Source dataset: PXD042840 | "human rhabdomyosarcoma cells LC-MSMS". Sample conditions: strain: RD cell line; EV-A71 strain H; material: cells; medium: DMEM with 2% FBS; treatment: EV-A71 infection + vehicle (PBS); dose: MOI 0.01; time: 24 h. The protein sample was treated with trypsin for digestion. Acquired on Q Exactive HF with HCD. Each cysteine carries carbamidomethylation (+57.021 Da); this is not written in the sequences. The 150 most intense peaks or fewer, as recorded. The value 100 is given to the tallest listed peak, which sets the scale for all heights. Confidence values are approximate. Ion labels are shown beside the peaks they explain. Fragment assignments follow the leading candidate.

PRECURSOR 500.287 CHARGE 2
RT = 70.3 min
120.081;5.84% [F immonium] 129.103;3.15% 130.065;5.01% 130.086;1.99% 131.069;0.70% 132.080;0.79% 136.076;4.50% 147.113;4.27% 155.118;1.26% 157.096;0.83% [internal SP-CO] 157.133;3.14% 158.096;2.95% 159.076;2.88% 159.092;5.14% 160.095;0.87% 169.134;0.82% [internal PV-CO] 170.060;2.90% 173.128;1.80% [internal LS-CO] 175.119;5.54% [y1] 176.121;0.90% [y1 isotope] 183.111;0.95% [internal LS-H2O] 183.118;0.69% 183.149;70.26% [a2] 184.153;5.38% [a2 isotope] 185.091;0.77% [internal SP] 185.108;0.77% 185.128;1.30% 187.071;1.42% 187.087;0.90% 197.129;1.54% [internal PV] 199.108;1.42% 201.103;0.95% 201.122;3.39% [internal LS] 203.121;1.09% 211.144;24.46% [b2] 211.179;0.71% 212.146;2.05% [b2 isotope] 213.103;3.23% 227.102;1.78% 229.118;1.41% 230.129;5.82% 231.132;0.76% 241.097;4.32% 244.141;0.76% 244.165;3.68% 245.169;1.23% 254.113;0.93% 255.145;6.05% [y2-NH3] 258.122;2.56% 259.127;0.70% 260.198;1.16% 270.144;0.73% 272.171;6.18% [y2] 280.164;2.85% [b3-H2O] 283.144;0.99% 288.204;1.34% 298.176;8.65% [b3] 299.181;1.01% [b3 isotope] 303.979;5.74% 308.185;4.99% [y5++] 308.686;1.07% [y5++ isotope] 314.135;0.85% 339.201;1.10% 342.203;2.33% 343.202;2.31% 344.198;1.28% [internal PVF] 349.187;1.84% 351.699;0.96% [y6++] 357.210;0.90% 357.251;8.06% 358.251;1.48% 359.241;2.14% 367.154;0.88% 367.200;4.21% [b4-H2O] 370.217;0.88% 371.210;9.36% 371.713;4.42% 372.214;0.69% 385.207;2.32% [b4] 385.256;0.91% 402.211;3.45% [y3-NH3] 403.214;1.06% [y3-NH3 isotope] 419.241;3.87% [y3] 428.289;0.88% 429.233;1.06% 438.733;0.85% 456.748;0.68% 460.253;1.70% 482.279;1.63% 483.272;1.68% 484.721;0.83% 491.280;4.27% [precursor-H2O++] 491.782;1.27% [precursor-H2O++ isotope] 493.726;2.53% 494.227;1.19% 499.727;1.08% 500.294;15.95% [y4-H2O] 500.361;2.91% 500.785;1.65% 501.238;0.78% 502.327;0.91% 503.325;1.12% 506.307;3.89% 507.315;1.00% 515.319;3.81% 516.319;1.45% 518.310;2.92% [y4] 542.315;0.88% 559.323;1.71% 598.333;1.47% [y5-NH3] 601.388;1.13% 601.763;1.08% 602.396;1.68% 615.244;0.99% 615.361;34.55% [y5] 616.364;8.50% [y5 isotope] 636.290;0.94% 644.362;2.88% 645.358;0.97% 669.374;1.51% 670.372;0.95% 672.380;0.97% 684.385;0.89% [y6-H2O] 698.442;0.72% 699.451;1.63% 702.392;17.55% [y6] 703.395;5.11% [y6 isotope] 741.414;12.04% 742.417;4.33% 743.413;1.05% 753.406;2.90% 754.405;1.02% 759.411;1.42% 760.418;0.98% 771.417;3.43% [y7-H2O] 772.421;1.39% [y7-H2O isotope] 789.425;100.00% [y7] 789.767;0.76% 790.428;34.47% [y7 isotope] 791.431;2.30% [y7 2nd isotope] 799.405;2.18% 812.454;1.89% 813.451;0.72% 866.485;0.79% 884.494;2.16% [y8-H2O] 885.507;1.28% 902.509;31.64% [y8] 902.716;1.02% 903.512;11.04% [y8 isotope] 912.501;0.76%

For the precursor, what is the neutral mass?
First m/z − 1.00728, then × 2: 998.559 Da.

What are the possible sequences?
1. PLSSPVFPR (prob. 99%)

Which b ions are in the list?
b2, b3 and b4.

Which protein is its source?
Desmin (DES, P17661), residues 29 to 37.